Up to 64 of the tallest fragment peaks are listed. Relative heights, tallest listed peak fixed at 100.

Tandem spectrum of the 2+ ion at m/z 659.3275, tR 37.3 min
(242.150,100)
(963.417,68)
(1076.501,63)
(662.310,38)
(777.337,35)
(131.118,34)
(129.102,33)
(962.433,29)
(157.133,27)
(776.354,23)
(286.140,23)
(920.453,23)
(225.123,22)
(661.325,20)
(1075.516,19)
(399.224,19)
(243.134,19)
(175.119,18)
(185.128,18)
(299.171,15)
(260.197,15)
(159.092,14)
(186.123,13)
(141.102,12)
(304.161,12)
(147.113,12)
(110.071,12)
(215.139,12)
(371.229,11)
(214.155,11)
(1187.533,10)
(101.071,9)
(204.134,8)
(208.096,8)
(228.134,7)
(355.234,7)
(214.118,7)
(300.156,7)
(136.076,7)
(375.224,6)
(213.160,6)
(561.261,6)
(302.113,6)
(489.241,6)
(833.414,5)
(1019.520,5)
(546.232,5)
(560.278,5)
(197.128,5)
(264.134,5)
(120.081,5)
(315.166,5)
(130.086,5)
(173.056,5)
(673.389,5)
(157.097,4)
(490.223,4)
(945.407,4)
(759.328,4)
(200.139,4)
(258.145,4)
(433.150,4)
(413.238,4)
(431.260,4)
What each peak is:
ion	m/z
y1	175.119
y2	304.161
y4	490.223
y5	561.261
y6	662.310
y7	777.337
y8	963.417
y9	1076.501
b2	242.150
b3	355.234
y7-H2O	759.328
y8-H2O	945.407
y10-NH3	1187.533
b2-NH3	225.123
a2	214.155
internal WD	302.113
Q immonium	101.071
W immonium	159.092
Likeliest peptide: IQIWDTAGQ[+0.9840]ER
Posterior probability: 99%
Modified residues: deamidation on Q9; Elemental formula: C57H88N16O20; Calculated mass: 1316.6361 Da; Error: +3.3 ppm; Share of listed intensity explained: 45%; Bond coverage: 8 of 10; Order taken from the database: I1-Q2, G8-Q9

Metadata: The analysed material came from Homo sapiens. The enzyme used for digestion was trypsin. Peptide fragmentation: HCD.